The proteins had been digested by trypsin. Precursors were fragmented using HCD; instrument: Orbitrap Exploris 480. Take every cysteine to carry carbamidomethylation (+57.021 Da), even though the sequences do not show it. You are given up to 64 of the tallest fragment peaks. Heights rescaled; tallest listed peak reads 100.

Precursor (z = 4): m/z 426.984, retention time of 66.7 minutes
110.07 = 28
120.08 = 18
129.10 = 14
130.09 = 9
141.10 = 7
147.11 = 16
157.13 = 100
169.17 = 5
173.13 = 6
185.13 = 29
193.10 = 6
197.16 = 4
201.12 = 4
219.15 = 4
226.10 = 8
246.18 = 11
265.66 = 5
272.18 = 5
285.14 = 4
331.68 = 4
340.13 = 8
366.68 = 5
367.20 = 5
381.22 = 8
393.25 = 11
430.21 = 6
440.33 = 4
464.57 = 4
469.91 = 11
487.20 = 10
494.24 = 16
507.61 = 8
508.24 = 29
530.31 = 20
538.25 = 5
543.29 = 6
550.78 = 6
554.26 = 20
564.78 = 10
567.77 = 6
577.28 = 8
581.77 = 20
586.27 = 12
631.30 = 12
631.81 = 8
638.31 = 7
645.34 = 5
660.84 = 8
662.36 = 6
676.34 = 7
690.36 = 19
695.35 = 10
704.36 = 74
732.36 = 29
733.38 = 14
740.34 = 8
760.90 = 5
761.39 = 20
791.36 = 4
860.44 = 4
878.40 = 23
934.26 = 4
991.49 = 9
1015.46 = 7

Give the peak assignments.
147.11: y1
246.18: y2
393.25: y3
530.31: y4
265.66: y4^2+
645.34: y5
732.36: y6
366.68: y6^2+
660.84: y11^2+
704.36: y12^2+
469.91: y12^3+
760.90: y13^2+
507.61: y13^3+
185.13: b2
129.10: y1-H2O
130.09: y1-NH3
695.35: y12-H2O^2+
157.13: a2
173.13: internal LS-CO
201.12: internal LS
285.14: internal HF
340.13: internal SDH
430.21: internal SARD
487.20: internal SDHF
110.07: imm(H)
120.08: imm(F)

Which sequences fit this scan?
LALSARDFVSDHFVK (99%)

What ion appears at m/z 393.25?
m/z 393.25: y3, the last 3 residues (FVK), charge 1+.

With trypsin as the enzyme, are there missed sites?
Missed cleavages: 1; C-terminal to R6.

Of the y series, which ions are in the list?
y1, y2, y3, y4, y5, y6, y11, y12 and y13.